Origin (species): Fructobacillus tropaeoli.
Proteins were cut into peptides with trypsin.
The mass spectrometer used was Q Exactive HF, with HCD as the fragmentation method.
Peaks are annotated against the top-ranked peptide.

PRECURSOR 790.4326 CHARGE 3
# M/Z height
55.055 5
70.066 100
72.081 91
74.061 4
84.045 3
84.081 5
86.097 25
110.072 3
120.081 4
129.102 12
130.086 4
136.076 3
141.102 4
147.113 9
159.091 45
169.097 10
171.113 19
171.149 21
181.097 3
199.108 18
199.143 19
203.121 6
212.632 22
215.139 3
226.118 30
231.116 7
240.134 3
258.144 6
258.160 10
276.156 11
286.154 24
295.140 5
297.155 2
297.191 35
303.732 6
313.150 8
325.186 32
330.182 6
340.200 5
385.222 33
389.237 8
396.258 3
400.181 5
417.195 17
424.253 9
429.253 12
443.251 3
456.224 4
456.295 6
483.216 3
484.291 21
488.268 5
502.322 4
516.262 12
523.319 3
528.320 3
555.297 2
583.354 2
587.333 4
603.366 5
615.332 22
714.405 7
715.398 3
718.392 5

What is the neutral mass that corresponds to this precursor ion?
By the relation M = (m/z − 1.00728) × 3, M is 2368.276 Da.

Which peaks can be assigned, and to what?
y1 147.113, y1^2 74.061, y2 276.156, y3 389.237, y4 502.322, y5 603.366, y6 718.392, b2 199.143, b3 385.222, b4 484.291, b5 615.332, b6 714.405, y1-H2O 129.102, y1-NH3 130.086, y2-H2O 258.144, a2 171.149, a4 456.295, a5 587.333, internal PA-CO 141.102, internal PA 169.097, internal PT-CO 171.113, internal PT-H2O 181.097, internal PT 199.108, internal VM-CO 203.121, internal TI 215.139, internal PAG 226.118, internal VM 231.116, internal VW-CO 258.160, internal VW 286.154, internal PTN-H2O 295.140, internal PTN 313.150, internal VPAG 325.186, internal VMV 330.182, internal PTNS 400.181, internal WVM 417.195, internal IDTL 443.251, internal VWVM 516.262, immonium P 70.066, immonium V 72.081, immonium E-H2O 84.045, immonium K-NH3 84.081, immonium L/I 86.097, immonium W 159.091

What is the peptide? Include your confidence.
VVWVMVPAGVPTNSTIDTLIEK
Estimated probability: 99%